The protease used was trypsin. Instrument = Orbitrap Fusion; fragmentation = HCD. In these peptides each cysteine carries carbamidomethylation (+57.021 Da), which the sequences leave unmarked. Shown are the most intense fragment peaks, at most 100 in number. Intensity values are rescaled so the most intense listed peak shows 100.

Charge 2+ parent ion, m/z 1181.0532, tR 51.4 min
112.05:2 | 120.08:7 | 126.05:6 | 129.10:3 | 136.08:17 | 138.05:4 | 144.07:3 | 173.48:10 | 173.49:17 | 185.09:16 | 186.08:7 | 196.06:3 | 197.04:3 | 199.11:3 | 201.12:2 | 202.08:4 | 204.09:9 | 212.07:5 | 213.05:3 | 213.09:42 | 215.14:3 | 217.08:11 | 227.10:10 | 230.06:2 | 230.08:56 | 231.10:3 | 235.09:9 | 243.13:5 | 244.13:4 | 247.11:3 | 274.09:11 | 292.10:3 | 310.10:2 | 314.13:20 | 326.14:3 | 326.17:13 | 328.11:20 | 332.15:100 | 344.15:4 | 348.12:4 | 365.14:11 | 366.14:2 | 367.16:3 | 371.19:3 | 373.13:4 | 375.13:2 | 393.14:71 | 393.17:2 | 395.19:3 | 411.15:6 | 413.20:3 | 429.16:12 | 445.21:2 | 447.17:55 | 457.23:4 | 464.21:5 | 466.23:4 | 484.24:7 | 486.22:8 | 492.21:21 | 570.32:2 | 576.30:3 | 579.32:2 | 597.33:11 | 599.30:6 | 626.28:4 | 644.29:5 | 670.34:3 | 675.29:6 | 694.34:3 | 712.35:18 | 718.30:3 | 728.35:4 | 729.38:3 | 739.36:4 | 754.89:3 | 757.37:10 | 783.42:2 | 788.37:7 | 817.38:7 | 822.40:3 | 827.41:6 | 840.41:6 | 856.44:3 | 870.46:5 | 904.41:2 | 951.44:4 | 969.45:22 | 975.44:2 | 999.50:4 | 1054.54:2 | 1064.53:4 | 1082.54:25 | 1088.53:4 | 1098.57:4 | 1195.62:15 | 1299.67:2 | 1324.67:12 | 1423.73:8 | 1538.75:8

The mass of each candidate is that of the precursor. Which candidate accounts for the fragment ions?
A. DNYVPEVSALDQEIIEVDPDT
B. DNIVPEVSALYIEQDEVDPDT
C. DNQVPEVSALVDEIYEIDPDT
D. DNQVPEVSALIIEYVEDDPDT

Best fit: A
The b and y ions that match come to 13 for A, 5 for B, 4 for C and 4 for D.

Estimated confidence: almost certain
Fragment ions:
136.08,Imm-Y
185.09,int. DP-CO
199.11,int. PE-CO
202.08,a2
212.07,b2-H2O
213.05,b2-NH3
213.09,int. DP
215.14,int. EI-CO
217.08,y2-H2O
227.10,int. PE
230.08,b2
235.09,y2
243.13,int. EI
314.13,y3-H2O
326.14,int. EVD-H2O
326.17,int. VPE
328.11,int. DPD
332.15,y3
344.15,int. EVD
365.14,a3
371.19,int. QEI
373.13,int. DQE
375.13,b3-H2O
393.14,b3
413.20,int. PEVS
429.16,y4-H2O
447.17,y4
457.23,int. IEVD
464.21,a4
484.24,int. PEVSA
486.22,int. LDQE
492.21,b4
597.33,int. PEVSAL
675.29,y6
718.30,b6
788.37,y7
817.38,b7
904.41,b8
975.44,b9
1088.53,b10